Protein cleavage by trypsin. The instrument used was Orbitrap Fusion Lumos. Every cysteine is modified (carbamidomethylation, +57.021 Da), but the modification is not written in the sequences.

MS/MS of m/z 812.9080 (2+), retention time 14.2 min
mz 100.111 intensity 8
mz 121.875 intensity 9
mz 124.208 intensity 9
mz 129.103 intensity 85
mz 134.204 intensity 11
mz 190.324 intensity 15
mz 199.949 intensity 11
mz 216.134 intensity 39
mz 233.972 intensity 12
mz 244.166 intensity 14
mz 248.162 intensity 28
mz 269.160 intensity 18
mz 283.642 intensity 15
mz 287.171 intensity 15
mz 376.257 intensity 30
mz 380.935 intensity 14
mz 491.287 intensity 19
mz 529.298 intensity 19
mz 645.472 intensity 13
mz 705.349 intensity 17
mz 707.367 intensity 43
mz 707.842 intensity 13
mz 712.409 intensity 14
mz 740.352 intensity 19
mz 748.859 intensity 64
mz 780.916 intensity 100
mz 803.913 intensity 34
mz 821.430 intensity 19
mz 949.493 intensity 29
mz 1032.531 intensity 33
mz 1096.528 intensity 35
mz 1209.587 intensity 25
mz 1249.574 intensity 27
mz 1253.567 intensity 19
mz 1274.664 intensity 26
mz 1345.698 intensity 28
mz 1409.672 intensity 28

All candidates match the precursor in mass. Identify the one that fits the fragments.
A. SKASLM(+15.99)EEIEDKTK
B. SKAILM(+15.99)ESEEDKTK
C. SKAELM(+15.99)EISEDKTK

Selected: C, SKAELM(+15.99)EISEDKTK. Matched ions (b and y): 8 for A, 8 for B and 13 for C.

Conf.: 99%
What each peak is:
| m/z | ion |
|---|---|
| 248.16 | y2 |
| 376.26 | y3 |
| 491.29 | y4 |
| 707.37 | y6 |
| 949.49 | y8 |
| 1096.53 | y9 |
| 1209.59 | y10 |
| 1409.67 | y12 |
| 705.35 | y12++ |
| 216.13 | b2 |
| 287.17 | b3 |
| 529.30 | b5 |
| 1249.57 | b11 |
| 129.10 | y1-H2O |
| 1032.53 | y9-CH4SO |
| 1345.70 | y12-CH4SO |
| 269.16 | b3-H2O |
| 780.92 | prec-CH4SO++ |
| 803.91 | prec-H2O++ |